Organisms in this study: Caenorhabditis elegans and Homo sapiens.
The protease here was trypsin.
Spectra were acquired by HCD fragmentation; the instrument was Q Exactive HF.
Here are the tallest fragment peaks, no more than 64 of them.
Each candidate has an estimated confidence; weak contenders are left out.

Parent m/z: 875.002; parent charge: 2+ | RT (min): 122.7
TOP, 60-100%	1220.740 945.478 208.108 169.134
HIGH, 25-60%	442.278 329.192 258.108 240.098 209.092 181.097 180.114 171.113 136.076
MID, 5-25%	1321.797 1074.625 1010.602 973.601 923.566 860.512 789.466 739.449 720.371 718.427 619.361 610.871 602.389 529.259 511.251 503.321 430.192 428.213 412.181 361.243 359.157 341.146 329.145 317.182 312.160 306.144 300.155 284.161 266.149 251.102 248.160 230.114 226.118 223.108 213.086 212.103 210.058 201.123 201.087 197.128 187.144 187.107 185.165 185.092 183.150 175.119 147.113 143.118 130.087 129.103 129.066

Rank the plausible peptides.
VAEQTPLSALHVAALTK (99%)

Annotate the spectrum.
  129.10 y1-H2O
  130.09 y1-NH3
  143.12 a2
  147.11 y1
  171.11 b2
  248.16 y2
  300.16 b3
  329.15 int AEQ
  341.15 int EQT-H2O
  359.16 int EQT
  361.24 y3
  428.21 b4
  430.19 int AEQT
  503.32 y5
  511.25 b5-H2O
  529.26 b5
  602.39 y6
  610.87 y12++
  739.45 y7
  923.57 y9
  1010.60 y10
  1220.74 y12
  1321.80 y13

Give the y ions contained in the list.
y1, y2, y3, y5, y6, y7, y9, y10, y12 and y13.

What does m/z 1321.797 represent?
mz=1321.797; ion=y13; description=the last 13 residues (TPLSALHVAALTK), charge 1+

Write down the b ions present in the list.
b2, b3, b4 and b5.